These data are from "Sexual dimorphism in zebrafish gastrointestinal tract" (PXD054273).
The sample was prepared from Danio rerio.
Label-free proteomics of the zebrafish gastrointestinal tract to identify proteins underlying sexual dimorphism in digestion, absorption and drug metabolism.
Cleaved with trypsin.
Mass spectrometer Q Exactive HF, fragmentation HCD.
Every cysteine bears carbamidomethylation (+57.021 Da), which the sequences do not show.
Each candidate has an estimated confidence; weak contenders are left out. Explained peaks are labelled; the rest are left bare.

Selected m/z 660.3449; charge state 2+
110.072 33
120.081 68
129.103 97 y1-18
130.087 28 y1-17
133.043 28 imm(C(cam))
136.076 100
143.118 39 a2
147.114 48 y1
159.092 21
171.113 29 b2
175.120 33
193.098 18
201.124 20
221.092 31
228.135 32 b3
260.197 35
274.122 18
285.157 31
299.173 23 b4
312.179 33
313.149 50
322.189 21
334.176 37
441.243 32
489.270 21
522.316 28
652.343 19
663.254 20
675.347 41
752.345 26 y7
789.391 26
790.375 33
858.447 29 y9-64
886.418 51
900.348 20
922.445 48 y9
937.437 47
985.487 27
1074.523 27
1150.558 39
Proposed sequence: GLGAVGLAAVM[+15.9949]GCK - very likely
Mods: oxidation on M11
Molecular formula: C55H98N16O17S2
Share of listed intensity explained: 30%
Bond coverage: 6 of 13
Neutral mass: 1318.675 Da